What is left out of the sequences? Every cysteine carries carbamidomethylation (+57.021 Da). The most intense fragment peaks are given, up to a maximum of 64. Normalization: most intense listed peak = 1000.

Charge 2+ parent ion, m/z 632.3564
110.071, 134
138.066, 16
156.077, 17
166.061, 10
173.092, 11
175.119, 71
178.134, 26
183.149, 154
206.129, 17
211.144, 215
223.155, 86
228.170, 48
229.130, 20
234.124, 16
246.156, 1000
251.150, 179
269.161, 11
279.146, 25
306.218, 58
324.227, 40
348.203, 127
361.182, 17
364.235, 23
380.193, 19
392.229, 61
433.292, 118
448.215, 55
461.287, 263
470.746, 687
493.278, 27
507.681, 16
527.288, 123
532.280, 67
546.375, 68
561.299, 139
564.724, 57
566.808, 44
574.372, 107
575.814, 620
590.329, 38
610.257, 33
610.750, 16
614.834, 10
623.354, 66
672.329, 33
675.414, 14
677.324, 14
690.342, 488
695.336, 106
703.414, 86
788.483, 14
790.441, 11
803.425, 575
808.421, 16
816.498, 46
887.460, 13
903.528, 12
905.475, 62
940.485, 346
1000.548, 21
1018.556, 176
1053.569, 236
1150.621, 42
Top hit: LPLHIELSDAR
Estimated probability: 0.99
Chemical formula: C56H94N16O17 | Monoisotopic mass: 1262.6983 Da | Error: -0.0 ppm | Intensity explained: 90% | Bond coverage: 10 of 10
Matched peaks: imm(H) = 110.071; y1 = 175.119; a2 = 183.149; b2 = 211.144; internal LH-CO = 223.155; y2-NH3 = 229.130; y2 = 246.156; internal LH = 251.150; b3-H2O = 306.218; b3 = 324.227; internal PLH = 348.203; y3 = 361.182; internal LHI = 364.235; internal HIE = 380.193; a4 = 433.292; y4 = 448.215; b4 = 461.287; y8^2+ = 470.746; internal LHIE = 493.278; y9^2+ = 527.288; a5 = 546.375; y5 = 561.299; y10-H2O^2+ = 566.808; b5 = 574.372; y10^2+ = 575.814; internal PLHIE = 590.329; parent-H2O^2+ = 623.354; y6-H2O = 672.329; a6 = 675.414; y6 = 690.342; b6 = 703.414; y7 = 803.425; b7 = 816.498; b8 = 903.528; y8 = 940.485; b9-H2O = 1000.548; b9 = 1018.556; y9 = 1053.569; y10 = 1150.621

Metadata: The data were collected using HCD fragmentation. Material: synthetic peptides.